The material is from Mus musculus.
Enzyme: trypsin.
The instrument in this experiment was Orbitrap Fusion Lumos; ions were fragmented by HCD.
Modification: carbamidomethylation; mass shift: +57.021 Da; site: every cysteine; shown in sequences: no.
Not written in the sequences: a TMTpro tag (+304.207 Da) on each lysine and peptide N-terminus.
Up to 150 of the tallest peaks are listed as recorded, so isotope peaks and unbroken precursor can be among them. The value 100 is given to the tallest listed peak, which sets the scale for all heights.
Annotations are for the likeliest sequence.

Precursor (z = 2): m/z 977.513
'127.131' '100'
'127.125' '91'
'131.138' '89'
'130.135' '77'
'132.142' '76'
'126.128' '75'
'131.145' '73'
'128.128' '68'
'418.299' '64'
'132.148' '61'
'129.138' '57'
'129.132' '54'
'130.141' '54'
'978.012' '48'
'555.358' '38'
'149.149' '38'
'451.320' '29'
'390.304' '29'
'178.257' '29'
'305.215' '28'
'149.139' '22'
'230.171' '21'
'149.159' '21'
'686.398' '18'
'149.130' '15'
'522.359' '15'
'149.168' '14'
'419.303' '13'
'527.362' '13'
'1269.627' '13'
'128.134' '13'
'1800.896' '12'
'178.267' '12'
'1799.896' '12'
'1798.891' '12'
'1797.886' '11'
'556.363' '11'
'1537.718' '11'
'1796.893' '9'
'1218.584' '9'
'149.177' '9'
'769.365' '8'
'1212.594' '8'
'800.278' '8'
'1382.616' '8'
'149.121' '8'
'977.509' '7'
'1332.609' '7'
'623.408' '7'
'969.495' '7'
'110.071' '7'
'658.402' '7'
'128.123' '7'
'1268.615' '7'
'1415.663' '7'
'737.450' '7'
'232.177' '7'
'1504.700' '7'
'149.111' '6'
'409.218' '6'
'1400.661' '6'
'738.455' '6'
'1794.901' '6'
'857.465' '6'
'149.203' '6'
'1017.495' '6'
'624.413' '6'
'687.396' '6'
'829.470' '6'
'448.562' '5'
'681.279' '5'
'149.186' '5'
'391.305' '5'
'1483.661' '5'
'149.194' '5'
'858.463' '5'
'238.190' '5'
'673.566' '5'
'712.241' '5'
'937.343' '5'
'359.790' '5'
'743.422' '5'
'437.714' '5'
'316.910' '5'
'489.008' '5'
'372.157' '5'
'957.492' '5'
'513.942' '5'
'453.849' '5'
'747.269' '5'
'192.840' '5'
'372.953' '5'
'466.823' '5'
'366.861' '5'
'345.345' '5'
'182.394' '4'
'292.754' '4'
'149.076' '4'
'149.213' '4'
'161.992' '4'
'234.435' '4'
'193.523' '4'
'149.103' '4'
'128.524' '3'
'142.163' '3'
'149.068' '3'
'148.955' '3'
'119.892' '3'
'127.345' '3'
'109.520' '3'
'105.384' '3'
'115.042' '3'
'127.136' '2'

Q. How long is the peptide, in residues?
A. Its length is 12 residues.

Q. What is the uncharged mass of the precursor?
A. 1953.011 Da, which is the difference m/z − 1.00728 multiplied by 2.

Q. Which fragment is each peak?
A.
reporter ion 127.13
reporter ion 127.13
reporter ion 131.14
reporter ion 130.14
reporter ion 132.14
reporter ion 126.13
reporter ion 131.15
reporter ion 128.13
b1 418.30
reporter ion 132.15
reporter ion 129.14
reporter ion 129.13
reporter ion 130.14
b2 555.36
y1 451.32
a1 390.30
whole tag 305.22
b3 686.40
y2 522.36
b1 M+1 419.30
a2 527.36
reporter ion 128.13
b2 M+1 556.36
parent++ 977.51
y3 623.41
Imm-H 110.07
a3 658.40
reporter ion 128.12
y9 1268.62
y4 737.45
y4 M+1 738.46
b5 857.47
b6 1017.50
y3 M+1 624.41
b3 M+1 687.40
a5 829.47
a1 M+1 391.31
b5 M+1 858.46
b4 743.42
reporter ion 127.14

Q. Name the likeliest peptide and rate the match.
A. IHMGNCAENTAK
Conf.: 0.99

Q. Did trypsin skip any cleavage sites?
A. Zero.

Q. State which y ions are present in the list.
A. y1, y2, y3, y4 and y9.